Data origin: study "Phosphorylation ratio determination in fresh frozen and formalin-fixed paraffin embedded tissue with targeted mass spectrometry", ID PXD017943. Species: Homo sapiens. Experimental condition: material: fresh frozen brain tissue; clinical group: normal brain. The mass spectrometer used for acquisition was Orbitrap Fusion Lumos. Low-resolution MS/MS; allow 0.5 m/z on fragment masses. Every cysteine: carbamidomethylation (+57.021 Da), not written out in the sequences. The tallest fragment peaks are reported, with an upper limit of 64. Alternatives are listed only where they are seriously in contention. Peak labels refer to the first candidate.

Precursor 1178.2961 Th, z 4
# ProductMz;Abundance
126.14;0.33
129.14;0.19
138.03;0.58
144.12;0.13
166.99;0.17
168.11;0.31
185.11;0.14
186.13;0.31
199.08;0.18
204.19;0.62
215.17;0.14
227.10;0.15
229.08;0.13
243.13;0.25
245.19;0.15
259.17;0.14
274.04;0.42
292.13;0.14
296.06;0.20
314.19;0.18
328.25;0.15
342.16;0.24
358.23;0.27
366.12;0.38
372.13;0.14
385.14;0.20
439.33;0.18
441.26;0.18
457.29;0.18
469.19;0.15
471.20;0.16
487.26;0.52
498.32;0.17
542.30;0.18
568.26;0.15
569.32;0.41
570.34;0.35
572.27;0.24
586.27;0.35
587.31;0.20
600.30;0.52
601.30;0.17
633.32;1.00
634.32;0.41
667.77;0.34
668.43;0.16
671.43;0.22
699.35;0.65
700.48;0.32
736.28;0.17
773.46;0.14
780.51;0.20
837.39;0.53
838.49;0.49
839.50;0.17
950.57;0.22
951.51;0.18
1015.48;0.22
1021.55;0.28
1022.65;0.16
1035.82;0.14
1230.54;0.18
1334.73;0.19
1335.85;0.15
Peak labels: none made
Top candidate: none found
Observed mass: 4709.155 Da